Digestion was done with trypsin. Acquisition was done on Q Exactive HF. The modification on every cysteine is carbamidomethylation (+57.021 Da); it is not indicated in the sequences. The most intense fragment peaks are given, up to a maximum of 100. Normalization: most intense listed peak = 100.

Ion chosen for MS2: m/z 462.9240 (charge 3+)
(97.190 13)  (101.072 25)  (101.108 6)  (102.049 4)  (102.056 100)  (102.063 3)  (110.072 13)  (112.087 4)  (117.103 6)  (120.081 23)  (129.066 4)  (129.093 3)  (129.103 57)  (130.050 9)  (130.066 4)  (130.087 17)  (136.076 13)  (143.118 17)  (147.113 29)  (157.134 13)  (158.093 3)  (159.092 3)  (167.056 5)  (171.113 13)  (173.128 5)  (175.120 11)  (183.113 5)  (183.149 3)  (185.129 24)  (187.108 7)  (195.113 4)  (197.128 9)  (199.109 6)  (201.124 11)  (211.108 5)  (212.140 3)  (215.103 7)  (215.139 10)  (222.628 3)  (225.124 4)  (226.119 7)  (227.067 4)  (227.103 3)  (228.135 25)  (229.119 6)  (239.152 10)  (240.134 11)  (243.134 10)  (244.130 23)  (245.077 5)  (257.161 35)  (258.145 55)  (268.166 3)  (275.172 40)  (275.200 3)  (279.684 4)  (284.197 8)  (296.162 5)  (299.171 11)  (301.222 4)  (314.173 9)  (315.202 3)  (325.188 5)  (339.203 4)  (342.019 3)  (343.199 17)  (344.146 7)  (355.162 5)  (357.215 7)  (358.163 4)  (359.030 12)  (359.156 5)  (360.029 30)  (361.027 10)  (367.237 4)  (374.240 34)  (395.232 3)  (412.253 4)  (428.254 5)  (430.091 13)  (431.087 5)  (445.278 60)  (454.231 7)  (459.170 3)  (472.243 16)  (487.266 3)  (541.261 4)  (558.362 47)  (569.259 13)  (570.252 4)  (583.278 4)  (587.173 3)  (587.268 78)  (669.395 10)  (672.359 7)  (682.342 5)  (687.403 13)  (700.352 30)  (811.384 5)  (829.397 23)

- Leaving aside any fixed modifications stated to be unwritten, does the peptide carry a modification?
  None.

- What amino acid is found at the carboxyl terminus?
  K, that is, lysine.

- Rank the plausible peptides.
  KDVEDLELAVQK
Estimated probability: 99%
Alternatives: none

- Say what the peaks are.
  y1	147.11
y2	275.17
y3	374.24
y4	445.28
y5	558.36
y5^2	279.68
y6	687.40
b2	244.13
b3	343.20
b4	472.24
b5	587.27
b6	700.35
b7	829.40
y1-H2O	129.10
y1-NH3	130.09
y2-H2O	257.16
y2-NH3	258.15
y3-NH3	357.22
y4-NH3	428.25
y6-H2O	669.40
b2-H2O	226.12
b2-NH3	227.10
b3-H2O	325.19
b4-H2O	454.23
b5-H2O	569.26
b6-H2O	682.34
b7-H2O	811.38
a1	101.11
a3	315.20
a6	672.36
int(AV-CO)	143.12
int(LA-CO)	157.13
int(AV)	171.11
int(LA)	185.13
int(DV-CO)	187.11
int(VE-CO)	201.12
int(VE-H2O)	211.11
int(DV)	215.10
int(LE-CO)	215.14
int(LE-H2O)	225.12
int(ED-H2O)	227.07
int(VQ)	228.14
int(VE)	229.12
int(LE)	243.13
int(ED)	245.08
int(LAV)	284.20
int(ELA-H2O)	296.16
int(AVQ)	299.17
int(ELA)	314.17
int(DVE)	344.15
int(EDL)	358.16
int(LAVQ)	412.25
int(DVED)	459.17
imm Q	101.07
imm E	102.06